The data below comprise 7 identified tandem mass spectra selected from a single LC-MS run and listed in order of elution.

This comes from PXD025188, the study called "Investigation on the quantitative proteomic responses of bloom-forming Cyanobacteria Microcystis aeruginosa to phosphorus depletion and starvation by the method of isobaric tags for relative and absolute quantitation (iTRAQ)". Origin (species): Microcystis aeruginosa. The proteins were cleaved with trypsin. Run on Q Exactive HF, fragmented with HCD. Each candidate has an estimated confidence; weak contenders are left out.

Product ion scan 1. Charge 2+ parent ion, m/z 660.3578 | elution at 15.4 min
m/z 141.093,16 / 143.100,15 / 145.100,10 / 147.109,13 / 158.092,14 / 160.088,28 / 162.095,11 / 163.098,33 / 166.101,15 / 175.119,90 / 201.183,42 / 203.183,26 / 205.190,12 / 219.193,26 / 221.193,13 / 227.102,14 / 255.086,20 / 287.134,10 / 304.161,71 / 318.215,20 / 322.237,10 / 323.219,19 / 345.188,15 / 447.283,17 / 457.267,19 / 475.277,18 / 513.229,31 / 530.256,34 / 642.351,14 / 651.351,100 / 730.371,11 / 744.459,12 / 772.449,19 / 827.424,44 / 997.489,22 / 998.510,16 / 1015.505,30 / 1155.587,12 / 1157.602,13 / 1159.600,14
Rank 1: [iTRAQ8plex]-TSPSLPEER [firm]
Assigned peaks: 651.351 p-18^2+, 175.119 y1, 304.161 y2, 827.424 y7, 530.256 y4, 513.229 y4-17, 772.449 b5-18, 475.277 b2-18, 158.092 y1-17, 227.102 PE internal, 730.371 y6, 287.134 y2-17

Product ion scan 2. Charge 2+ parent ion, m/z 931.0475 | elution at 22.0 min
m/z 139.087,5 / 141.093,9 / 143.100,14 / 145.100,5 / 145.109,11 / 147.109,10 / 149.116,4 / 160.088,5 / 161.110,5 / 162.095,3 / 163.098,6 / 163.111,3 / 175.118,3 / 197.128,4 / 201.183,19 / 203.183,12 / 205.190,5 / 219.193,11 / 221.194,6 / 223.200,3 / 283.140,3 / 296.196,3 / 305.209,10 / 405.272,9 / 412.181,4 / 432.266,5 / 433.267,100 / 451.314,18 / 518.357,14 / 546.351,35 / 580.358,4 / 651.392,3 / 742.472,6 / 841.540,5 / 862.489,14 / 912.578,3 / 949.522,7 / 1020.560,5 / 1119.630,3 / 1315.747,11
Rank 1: [iTRAQ8plex]-QIPVVASPNAEK[iTRAQ8plex] [firm]
Assigned peaks: 433.267 b1, 546.351 b2, 451.314 y1, 862.489 y5, 518.357 a2, 1315.747 y10, 305.209 whole tag, 405.272 a1, 949.522 y6, 742.472 b4, 1020.560 y7, 841.540 b5, 197.128 PV internal, 412.181 PNAE internal, 580.358 y2, 651.392 y3, 912.578 b6, 283.140 PNA internal, 1119.630 y8, 296.196 PVV internal

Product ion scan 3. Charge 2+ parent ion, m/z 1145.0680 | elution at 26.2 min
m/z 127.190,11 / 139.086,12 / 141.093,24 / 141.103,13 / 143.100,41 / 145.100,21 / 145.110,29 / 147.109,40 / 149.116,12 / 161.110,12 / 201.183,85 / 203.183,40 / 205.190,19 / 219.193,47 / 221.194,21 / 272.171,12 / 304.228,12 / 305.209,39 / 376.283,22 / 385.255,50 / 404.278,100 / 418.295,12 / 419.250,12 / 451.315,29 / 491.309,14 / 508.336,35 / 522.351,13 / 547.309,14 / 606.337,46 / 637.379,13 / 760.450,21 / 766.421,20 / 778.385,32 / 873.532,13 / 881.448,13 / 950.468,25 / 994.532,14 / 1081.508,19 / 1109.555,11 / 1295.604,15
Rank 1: [iTRAQ8plex]-VSDGDTAMVDIDEEGK[iTRAQ8plex] [firm]
Assigned peaks: 404.278 b1, 606.337 b3, 305.209 whole tag, 508.336 y2, 778.385 b5, 451.315 y1, 950.468 b7, 376.283 a1, 766.421 y4, 1081.508 b8, 1295.604 b10, 994.532 y6, 491.309 b2, 881.448 y5, 637.379 y3, 1109.555 y7

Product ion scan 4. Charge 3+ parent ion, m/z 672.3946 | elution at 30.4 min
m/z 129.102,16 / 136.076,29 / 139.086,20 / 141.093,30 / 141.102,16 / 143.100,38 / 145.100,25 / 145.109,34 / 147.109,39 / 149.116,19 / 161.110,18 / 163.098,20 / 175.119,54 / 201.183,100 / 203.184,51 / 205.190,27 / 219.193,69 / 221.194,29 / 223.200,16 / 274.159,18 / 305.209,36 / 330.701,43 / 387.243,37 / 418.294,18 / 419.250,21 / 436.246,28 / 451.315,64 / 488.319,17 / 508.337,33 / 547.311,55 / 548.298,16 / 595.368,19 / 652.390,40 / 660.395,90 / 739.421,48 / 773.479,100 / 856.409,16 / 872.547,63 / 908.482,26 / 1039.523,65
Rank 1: [iTRAQ8plex]-NQLIVFTGVSGSGK[iTRAQ8plex] [firm]
Assigned peaks: 773.479 b4, 660.395 b3, 451.315 y1, 872.547 b5, 547.311 b2, 739.421 y5, 652.390 y4, 305.209 whole tag, 508.337 y2, 419.250 b1, 595.368 y3

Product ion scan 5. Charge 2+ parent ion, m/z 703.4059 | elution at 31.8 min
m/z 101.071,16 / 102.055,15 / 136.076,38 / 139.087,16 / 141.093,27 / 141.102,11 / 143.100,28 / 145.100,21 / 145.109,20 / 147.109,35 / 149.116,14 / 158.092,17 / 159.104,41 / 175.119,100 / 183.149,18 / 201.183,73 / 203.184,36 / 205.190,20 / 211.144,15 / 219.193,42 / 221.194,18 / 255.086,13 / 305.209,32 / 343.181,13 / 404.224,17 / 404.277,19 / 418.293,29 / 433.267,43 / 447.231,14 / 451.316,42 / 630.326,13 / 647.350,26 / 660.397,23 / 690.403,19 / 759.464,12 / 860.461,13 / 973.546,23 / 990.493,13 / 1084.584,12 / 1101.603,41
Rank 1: [iTRAQ8plex]-QLNVPLFDR [firm]
Assigned peaks: 175.119 y1, 433.267 b1, 647.350 y5, 973.546 y8, 660.397 b3, 158.092 y1-17, 101.071 Imm-Q, 630.326 y5-17, 860.461 y7, 759.464 b4

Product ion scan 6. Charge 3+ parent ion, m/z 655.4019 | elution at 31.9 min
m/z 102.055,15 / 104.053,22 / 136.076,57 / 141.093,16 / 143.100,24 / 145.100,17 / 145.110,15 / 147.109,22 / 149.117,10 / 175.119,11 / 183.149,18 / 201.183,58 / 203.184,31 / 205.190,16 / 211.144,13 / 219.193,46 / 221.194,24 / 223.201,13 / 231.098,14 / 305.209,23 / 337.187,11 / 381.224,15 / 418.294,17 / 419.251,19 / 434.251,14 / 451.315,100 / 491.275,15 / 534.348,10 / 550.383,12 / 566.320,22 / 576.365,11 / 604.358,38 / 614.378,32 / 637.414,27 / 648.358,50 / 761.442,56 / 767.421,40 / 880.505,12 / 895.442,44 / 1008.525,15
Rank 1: [iTRAQ8plex]-TGANIPLSGLVSVK[iTRAQ8plex] [good]
Assigned peaks: 451.315 y1, 761.442 b5, 648.358 b4, 637.414 y3, 305.209 whole tag, 550.383 y2

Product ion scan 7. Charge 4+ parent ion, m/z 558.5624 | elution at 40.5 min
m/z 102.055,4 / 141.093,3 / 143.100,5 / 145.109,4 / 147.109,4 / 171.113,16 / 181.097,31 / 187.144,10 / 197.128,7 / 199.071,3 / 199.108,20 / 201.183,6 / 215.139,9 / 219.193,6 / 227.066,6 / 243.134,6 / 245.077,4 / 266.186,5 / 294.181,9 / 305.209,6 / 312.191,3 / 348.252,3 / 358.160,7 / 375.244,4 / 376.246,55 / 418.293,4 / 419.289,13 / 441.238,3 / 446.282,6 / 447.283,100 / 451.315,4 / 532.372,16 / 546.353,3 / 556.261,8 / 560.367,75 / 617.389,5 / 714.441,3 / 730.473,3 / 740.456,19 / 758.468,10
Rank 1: [iTRAQ8plex]-LQALFADEGDTITTK[iTRAQ8plex] [good]
Assigned peaks: 305.209 whole tag, 617.389 b3, 102.055 Imm-E, 418.293 b1, 451.315 y1, 730.473 b4, 546.353 b2